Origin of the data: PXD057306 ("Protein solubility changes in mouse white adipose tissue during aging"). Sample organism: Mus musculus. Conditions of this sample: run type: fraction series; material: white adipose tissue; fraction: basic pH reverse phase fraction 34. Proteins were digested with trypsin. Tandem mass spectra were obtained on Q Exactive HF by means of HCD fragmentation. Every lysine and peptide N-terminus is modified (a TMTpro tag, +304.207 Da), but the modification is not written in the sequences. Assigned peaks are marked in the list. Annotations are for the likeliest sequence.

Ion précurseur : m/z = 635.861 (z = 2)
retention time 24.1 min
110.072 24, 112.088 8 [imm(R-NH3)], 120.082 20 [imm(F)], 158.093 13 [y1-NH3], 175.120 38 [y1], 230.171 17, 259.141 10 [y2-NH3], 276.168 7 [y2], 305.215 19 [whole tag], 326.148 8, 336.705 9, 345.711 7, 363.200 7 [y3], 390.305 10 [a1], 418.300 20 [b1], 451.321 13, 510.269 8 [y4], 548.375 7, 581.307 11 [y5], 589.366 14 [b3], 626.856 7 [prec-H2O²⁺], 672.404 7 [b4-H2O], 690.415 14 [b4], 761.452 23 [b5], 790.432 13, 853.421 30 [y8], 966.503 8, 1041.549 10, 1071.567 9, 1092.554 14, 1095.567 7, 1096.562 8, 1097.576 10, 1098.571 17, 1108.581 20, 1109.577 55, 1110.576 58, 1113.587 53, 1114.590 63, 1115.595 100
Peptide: IGNTAFSTR (confident)
Formula: C49[13C]7H92N14[15N]2O17
Explained intensity: 33%
Cleavages seen: 7 of 8
Protein: Peptide-N(4)-(N-acetyl-beta-glucosaminyl)asparagine amidase (Ngly1, Q9JI78)
Position in protein: 56-64
Species: Mus musculus
Measured neutral mass: 1269.707 Da
Order not shown by the fragments: G2-N3